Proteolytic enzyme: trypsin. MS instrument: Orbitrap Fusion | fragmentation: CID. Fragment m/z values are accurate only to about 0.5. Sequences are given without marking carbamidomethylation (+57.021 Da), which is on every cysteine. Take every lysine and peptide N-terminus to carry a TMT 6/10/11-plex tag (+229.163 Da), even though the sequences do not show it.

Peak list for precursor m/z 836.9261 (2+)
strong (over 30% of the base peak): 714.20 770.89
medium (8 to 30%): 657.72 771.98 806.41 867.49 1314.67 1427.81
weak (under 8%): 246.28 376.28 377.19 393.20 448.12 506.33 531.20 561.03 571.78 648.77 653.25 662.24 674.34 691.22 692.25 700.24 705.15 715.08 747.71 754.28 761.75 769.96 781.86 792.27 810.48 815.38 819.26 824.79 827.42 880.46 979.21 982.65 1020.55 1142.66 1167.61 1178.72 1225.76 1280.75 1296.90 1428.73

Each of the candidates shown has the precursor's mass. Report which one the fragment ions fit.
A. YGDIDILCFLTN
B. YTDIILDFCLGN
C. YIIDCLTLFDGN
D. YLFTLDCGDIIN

Candidate D: YLFTLDCGDIIN.

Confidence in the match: 99%
Marked peaks:
1427.81 → b10
1314.67 → b9
867.49 → b5
806.41 → y7
653.25 → b3
982.65 → b6
691.22 → y6
246.28 → y2
1020.55 → y9
1280.75 → y11
506.33 → b2
1428.73 → b10 iso1
1296.90 → b9-H2O
1142.66 → b7
692.25 → y6 iso1